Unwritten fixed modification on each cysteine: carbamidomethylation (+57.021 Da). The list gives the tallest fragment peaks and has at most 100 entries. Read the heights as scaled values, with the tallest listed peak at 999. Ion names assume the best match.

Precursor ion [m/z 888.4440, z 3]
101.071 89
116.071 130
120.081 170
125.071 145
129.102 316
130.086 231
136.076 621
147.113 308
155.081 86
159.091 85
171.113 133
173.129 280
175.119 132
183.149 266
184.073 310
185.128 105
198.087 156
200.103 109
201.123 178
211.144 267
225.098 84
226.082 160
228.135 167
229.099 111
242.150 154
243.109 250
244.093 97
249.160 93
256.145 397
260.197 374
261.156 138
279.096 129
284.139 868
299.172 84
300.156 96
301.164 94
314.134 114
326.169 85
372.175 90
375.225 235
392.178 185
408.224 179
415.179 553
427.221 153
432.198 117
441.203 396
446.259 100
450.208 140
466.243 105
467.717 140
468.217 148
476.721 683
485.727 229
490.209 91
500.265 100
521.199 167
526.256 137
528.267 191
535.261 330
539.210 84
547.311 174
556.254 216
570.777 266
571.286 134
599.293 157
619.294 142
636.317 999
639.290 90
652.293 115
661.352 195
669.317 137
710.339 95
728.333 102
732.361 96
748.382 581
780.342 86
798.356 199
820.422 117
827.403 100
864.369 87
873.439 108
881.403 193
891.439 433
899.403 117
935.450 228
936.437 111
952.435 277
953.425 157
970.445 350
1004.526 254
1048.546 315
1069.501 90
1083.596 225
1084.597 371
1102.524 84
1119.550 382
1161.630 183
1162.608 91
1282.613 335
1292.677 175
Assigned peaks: 101.071 [a1], 129.102 [y1-H2O], 130.086 [y1-NH3], 136.076 [Y immonium], 147.113 [y1], 200.103 [int. AGA], 225.098 [b2-H2O], 226.082 [b2-NH3], 228.135 [int. VAG], 242.150 [int. AVA], 243.109 [b2], 260.197 [y2], 299.172 [int. AVAG], 300.156 [int. ADL], 314.134 [int. PSE], 372.175 [int. ELE], 375.225 [y3], 392.178 [int. LYD], 427.221 [int. PSEL], 446.259 [y4], 539.210 [b5-NH3], 547.311 [y5], 652.293 [b6-NH3], 661.352 [y6], 669.317 [b6], 748.382 [y7], 780.342 [b7-H2O], 798.356 [b7], 873.439 [y8-H2O], 881.403 [b8-H2O], 891.439 [y8], 899.403 [b8], 952.435 [b9-H2O], 953.425 [b9-NH3], 970.445 [b9], 1004.526 [y9], 1069.501 [b10], 1102.524 [y10-NH3], 1119.550 [y10], 1282.613 [y11]
Likeliest peptide: QNPSELETAVAGALYDLE[+14.0157]SNTADLK [probable, 90%]
PTMs: methylation on E18
Precursor error: +4.8 ppm
Explained intensity: 40%
Bonds covered: 17 of 24
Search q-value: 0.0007
Organism: Neurospora crassa
Order taken from the database: Q1-N2, P3-L6, A11-L14

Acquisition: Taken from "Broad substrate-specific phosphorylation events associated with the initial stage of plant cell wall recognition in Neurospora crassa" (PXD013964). The sample was prepared from Neurospora crassa. Experimental condition: strain: FGSC 2489; genotype: wild type; medium: Vogel's salts, pre-grown on 2% sucrose; treatment: glucomannodextrins; dose: 2 mM; time: 2 minute. Protease used: trypsin. Measurements were performed with Q Exactive as the instrument.